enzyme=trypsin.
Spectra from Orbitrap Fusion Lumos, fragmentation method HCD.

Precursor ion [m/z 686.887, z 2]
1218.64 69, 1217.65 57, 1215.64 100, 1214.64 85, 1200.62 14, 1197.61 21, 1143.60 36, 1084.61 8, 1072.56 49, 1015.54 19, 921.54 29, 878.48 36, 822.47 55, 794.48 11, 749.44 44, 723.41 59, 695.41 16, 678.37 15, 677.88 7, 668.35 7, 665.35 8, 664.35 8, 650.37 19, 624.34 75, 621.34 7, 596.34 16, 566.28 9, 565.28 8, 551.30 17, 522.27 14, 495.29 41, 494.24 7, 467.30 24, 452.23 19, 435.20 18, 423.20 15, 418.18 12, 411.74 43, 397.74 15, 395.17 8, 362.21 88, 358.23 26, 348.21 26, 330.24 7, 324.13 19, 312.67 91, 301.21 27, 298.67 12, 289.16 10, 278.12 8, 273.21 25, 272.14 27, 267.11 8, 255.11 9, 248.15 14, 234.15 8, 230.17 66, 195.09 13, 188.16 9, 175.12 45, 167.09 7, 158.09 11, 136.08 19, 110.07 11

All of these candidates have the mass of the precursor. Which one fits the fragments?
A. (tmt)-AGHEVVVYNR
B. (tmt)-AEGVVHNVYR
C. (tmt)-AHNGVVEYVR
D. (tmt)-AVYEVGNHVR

(tmt)-AGHEVVVYNR, labeled A. b and y ions with a match: 19 for A, 6 for B, 3 for C and 3 for D.

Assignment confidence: 0.99
Marked peaks: 362.21 b5^2, 624.34 b4, 230.17 intact tag, 723.41 b5, 822.47 b6, 1072.56 y9, 175.12 y1, 749.44 y6, 411.74 b6^2, 495.29 b3, 878.48 y7, 921.54 b7, 301.21 b1, 272.14 y2-17, 358.23 b2, 273.21 a1, 467.30 a3, 324.13 int(GHE), 136.08 imm. Y, 650.37 y5, 452.23 y3, 1015.54 y8, 435.20 y3-17, 551.30 y4, 596.34 a4, 695.41 a5, 423.20 int(GHEV), 678.37 prec-17^2, 195.09 int(GH), 110.07 imm. H, 794.48 a6, 158.09 y1-17, 289.16 y2, 278.12 int(YN), 1084.61 b8, 267.11 int(HE), 677.88 prec-18^2, 330.24 a2, 167.09 int(GH-28)